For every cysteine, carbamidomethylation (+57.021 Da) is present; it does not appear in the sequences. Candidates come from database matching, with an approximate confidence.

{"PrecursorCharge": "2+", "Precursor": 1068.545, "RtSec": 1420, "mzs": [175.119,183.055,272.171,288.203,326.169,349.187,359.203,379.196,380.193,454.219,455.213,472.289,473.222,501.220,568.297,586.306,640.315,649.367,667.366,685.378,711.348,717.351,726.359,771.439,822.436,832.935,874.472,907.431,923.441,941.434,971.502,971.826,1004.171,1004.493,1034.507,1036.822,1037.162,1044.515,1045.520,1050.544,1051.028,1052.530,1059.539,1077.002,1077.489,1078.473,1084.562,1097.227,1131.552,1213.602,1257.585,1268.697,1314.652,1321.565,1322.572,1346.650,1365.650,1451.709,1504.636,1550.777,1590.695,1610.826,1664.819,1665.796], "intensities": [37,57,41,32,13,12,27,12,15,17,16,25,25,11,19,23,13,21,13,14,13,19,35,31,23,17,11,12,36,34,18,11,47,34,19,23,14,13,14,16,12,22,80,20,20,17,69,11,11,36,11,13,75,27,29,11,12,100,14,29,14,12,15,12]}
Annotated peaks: 175.119 = y1+ +R; 359.203 = y3+ +PS; 472.289 = y4+ +L; 771.439 = y7+ +VAQ(+0.98); 1084.562 = y10+ +PTD; 1213.602 = y11+ +E; 1314.652 = y12+ +T; 1451.709 = y13+ +H; 726.359 = y13++; 1550.777 = y14+ +V; 473.222 = b4+; 586.306 = b5+ +L; 685.378 = b6+ +V; 822.436 = b7+ +H; 1052.530 = b9+ +TE; 1365.650 = b12+ +PTD; 717.351 = y13-H2O++; 326.169 = b3-H2O+; 455.213 = b4-H2O+; 568.297 = b5-H2O+; 667.366 = b6-H2O+; 1034.507 = b9-H2O+; 1059.539 = p-H2O++
Ranked matches:
- ETIELVHTEPTDVAQ(+0.98)LPSR, 0.99
Explained intensity: 49%
Cleavages seen: 10 of 18
Protein's organism: Homo sapiens

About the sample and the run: Taxon: Homo sapiens. Conditions of this sample: run type: fraction series; strain: Jurkat; material: cell lysate; extract: ubiquitinated peptides (COFRADIC enrichment); method: Q Exactive. The digestion used trypsin. Method used for fragmentation: HCD.